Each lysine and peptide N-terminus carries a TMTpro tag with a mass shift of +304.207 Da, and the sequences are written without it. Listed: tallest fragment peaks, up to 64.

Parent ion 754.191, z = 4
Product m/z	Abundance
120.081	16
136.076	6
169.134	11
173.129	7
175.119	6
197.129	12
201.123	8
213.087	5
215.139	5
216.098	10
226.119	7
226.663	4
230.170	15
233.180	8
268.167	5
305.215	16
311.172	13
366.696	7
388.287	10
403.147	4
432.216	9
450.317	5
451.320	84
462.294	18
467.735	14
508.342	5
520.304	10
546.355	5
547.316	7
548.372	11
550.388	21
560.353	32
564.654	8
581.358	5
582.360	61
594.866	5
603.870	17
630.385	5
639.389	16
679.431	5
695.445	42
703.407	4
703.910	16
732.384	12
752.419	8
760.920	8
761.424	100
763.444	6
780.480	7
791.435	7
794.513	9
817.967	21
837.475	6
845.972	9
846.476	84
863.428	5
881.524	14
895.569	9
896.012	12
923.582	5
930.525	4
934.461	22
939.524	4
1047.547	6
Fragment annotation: y1 +K at 451.320; y2 +M at 582.360; y3 +L at 695.445; y4 +V at 794.513; b3 +KGE at 923.582; b3^2 at 462.294; b5^2 +PV at 560.353; b6^2 +S at 603.870; b7^2 +A at 639.389; b8^2 +E at 703.910; b9^2 +D at 761.424; b10^2 +L at 817.967; b11^2 +G at 846.476; b12^2 +V at 896.012; b13^2 +S at 939.524; b6-H2O^2 at 594.866; b7-H2O^2 at 630.385; b9-H2O^2 at 752.419; b11-H2O^2 at 837.475; b13-H2O^2 at 930.525; internal PV-CO at 169.134; internal TV-CO at 173.129; internal PV at 197.129; internal TV at 201.123; internal LT at 215.139; internal SGA at 216.098; internal SAED at 403.147; cleaved tag at 305.215
ID: KGEPVSAEDLGVSGALTVLMK
Match confidence: confident, 99%
PTMs: only the fixed ones
Elemental formula: C115[13C]21H232N26[15N]6O40S
Calculated mass: 3012.7351 Da
Explained intensity: 66%
Source protein: C-1-tetrahydrofolate synthase, cytoplasmic (MTHFD1, P11586)
Taxon: Homo sapiens
Precursor neutral mass: 3012.735 Da
Residues whose order the peaks leave open: K1-E3, P4-V5, G14-T17

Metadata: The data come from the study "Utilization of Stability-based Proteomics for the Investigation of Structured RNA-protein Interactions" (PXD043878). The sample material stems from Homo sapiens. Recorded for this sample: strain: LNCaP; material: nuclear lysate. Digestion of the proteins employed trypsin. Acquired on Orbitrap Exploris 480 with HCD.